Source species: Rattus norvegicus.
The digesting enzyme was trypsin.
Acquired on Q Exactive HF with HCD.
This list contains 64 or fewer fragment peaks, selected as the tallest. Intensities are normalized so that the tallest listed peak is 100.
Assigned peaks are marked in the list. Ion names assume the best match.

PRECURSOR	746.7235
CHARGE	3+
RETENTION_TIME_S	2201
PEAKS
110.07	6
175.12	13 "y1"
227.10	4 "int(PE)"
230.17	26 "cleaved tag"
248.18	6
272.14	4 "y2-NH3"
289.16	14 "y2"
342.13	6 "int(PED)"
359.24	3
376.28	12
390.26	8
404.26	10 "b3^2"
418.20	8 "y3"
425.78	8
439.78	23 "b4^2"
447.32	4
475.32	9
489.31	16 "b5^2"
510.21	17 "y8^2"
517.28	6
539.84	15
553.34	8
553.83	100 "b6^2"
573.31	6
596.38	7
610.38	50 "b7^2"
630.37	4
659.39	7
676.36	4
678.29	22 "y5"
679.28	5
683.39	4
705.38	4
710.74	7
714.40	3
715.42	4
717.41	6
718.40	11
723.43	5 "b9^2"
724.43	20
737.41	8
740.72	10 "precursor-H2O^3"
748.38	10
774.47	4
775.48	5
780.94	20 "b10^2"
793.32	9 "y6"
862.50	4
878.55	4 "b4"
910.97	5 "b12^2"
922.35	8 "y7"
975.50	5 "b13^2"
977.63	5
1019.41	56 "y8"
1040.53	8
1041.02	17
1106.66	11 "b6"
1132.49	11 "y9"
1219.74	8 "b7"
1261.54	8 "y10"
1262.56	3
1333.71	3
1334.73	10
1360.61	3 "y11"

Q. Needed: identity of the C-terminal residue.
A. R = arginine.

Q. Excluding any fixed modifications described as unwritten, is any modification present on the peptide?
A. Yes, it is modified: a TMT 6/10/11-plex tag on the N-terminus and a TMT 6/10/11-plex tag on K1.

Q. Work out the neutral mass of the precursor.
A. In daltons, 2237.149, from (m/z − 1.00728) × 3.

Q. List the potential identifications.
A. {"(+229.16)-K(+229.16)GYAVELPEDMEENR": "near certain"}